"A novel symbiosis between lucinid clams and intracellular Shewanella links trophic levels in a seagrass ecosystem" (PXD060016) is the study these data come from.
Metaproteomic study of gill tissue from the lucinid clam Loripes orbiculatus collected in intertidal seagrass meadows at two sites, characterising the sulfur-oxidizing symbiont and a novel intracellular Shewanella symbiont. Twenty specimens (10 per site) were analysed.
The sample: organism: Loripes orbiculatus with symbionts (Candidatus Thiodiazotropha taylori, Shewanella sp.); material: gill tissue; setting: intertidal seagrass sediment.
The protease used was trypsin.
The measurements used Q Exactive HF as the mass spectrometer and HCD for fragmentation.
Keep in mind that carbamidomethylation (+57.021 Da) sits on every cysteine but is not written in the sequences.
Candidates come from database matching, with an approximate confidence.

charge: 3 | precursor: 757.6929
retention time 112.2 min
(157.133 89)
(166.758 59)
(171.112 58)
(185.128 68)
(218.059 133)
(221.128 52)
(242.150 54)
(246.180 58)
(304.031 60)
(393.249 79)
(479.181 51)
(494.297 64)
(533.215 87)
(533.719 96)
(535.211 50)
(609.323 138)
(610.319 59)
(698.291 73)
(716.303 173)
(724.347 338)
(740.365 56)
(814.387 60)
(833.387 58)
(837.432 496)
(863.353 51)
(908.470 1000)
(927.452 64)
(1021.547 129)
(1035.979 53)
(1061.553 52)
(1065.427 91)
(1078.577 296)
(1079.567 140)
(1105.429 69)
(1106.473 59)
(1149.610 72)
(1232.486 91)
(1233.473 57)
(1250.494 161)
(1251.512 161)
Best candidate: GCSNPSIFDSGAGIALDDTFVK
Confidence: confident
PTMs: only the fixed ones
Formula: C98H151N25O35S
Calculated monoisotopic mass: 2270.0525 Da
Cleavages seen: 13 of 21
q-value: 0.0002
Observed mass: 2270.057 Da
What each peak is:
m/z 246.180: y2
m/z 393.249: y3
m/z 494.297: y4
m/z 609.323: y5
m/z 724.347: y6
m/z 837.432: y7
m/z 908.470: y8
m/z 1021.547: y9
m/z 1078.577: y10
m/z 1149.610: y11
m/z 218.059: b2
m/z 716.303: b7
m/z 1065.427: b10
m/z 1250.494: b13
m/z 1061.553: y10-NH3
m/z 698.291: b7-H2O
m/z 1105.429: b11-NH3
m/z 1232.486: b13-H2O
m/z 1233.473: b13-NH3
m/z 157.133: int IA-CO
m/z 171.112: int GI
m/z 185.128: int IA
m/z 242.150: int AGI